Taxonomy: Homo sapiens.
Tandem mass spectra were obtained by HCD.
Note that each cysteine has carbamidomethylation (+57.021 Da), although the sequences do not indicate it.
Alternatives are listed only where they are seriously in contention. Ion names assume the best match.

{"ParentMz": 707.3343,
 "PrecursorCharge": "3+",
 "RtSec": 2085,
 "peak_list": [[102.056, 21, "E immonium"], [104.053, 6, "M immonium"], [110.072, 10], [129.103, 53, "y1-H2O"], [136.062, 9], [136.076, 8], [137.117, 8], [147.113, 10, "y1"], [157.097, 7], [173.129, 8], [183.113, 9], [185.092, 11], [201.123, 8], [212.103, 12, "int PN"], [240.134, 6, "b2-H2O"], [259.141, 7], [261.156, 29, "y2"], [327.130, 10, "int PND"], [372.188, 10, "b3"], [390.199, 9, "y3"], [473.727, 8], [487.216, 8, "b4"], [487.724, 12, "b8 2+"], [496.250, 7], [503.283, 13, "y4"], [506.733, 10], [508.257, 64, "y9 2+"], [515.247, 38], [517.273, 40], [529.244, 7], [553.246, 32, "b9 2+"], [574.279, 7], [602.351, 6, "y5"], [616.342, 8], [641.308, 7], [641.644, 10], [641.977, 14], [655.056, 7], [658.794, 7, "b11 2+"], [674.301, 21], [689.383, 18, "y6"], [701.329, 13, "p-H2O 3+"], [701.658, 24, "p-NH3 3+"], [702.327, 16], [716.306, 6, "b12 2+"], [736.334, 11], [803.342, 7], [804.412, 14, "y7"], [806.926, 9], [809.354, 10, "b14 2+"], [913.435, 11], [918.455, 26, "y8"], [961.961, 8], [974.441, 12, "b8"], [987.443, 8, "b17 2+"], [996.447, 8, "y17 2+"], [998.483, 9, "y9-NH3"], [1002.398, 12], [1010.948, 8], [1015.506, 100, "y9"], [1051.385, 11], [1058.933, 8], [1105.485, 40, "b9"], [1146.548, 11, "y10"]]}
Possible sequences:
#1 KENDKTEEMPNDSVLENK: 0.99
Mass error: +3.4 ppm; Matched intensity: 62%; From protein: Nuclear autoantigenic sperm protein (NASP, P49321); Location: 485-502